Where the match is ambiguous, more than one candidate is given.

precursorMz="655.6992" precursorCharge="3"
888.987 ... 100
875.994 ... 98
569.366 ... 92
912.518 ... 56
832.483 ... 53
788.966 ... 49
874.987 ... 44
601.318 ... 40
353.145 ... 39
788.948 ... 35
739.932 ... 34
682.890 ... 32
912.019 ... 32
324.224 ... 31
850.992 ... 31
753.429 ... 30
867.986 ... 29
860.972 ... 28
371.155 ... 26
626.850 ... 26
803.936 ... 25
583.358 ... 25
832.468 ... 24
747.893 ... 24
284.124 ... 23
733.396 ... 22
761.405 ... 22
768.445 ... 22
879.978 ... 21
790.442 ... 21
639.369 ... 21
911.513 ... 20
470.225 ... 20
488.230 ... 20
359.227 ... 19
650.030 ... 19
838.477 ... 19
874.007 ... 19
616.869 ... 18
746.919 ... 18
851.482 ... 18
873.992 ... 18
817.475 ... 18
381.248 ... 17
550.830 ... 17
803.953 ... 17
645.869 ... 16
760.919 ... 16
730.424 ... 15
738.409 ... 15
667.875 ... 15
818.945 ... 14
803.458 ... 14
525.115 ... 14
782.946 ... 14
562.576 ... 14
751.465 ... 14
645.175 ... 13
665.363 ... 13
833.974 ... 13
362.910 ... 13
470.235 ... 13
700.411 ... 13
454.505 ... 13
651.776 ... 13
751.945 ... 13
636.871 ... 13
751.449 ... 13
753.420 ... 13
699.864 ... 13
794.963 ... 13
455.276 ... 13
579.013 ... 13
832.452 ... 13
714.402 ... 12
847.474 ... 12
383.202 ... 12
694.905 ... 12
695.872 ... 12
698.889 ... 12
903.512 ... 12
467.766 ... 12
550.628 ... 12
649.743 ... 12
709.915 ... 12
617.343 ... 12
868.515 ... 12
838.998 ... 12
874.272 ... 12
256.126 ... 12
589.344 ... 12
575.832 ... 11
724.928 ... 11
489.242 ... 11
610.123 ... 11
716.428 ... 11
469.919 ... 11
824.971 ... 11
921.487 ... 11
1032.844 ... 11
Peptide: (ac)-TASSVLLHTGQKMPLIGLG
P(correct): 99%
Not ruled out: none close
Mods: acetylation on the N-terminus | Chemical formula: C87H149N23O26S | Theoretical neutral mass: 1964.0765 Da | Error: -0.4 ppm | Observed mass: 1964.076 Da
Peak assignments:
- 284.12: b3-H2O
- 359.23: y4
- 371.16: b4-H2O
- 381.25: internal PLIG
- 470.23: b5-H2O
- 488.23: b5
- 569.37: y6
- 601.32: b6
- 617.34: y12-H2O++
- 650.03: precursor-NH3+++
- 682.89: y13++
- 700.41: y7
- 714.40: b7
- 730.42: y14-H2O++
- 788.97: y15++
- 803.94: b15++
- 832.48: y16++
- 851.48: b16-H2O++
- 875.99: y17++
- 879.98: b17-H2O++
- 888.99: b17++
- 911.51: y18++
- 912.02: y18++ iso1
- 912.52: y18++ iso2

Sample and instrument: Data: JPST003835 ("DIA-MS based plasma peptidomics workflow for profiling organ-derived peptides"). The sample material stems from Mus musculus. Protease treatment was omitted before the peptides were measured. Spectrometer: timsTOF HT.